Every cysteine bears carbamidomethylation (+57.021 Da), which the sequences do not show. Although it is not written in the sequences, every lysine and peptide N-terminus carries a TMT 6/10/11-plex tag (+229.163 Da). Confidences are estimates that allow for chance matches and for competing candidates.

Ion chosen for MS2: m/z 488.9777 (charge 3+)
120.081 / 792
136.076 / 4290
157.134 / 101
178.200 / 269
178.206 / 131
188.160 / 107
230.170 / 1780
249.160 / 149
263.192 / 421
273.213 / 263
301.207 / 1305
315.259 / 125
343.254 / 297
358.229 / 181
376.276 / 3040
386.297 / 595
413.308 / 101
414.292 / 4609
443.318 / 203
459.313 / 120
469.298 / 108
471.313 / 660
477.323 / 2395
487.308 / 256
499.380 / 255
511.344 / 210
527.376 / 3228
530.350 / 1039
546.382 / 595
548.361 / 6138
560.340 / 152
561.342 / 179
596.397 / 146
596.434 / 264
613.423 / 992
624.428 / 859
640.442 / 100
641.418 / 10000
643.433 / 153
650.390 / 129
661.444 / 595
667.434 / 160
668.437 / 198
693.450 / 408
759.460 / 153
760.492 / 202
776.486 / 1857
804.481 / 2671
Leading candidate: AILNYIATK
Posterior probability: 0.99
PTMs: only the fixed ones; Molecular formula: C63[13C]8H119N13[15N]2O17; Measured neutral mass: 1463.911 Da; Order taken from the database: none
Fragment assignments:
120.081 / 792 ?
136.076 / 4290 Y immonium
157.134 / 101 ?
178.200 / 269 ?
178.206 / 131 ?
188.160 / 107 ?
230.170 / 1780 tag ion
249.160 / 149 ?
263.192 / 421 ?
273.213 / 263 a1
301.207 / 1305 b1
315.259 / 125 ?
343.254 / 297 ?
358.229 / 181 ?
376.276 / 3040 y1
386.297 / 595 a2
413.308 / 101 ?
414.292 / 4609 b2
443.318 / 203 ?
459.313 / 120 y2-H2O
469.298 / 108 ?
471.313 / 660 ?
477.323 / 2395 y2
487.308 / 256 ?
499.380 / 255 a3
511.344 / 210 ?
527.376 / 3228 b3
530.350 / 1039 y3-H2O
546.382 / 595 ?
548.361 / 6138 y3
560.340 / 152 ?
561.342 / 179 ?
596.397 / 146 ?
596.434 / 264 ?
613.423 / 992 a4
624.428 / 859 ?
640.442 / 100 ?
641.418 / 10000 b4
643.433 / 153 y4-H2O
650.390 / 129 ?
661.444 / 595 y4
667.434 / 160 ?
668.437 / 198 ?
693.450 / 408 ?
759.460 / 153 ?
760.492 / 202 ?
776.486 / 1857 a5
804.481 / 2671 b5

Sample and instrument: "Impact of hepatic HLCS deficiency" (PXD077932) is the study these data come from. Material from Mus musculus was analysed. Conditions of this sample: run type: fraction series; material: liver; genotype: Hlcs floxed; time: 24 h fasted; tmt mix: eGFP-injected control and iCre-injected Hlcs liver knockout; fraction: 24. The proteins had been digested by trypsin. The measurements used Orbitrap Fusion Lumos as the mass spectrometer and HCD for fragmentation.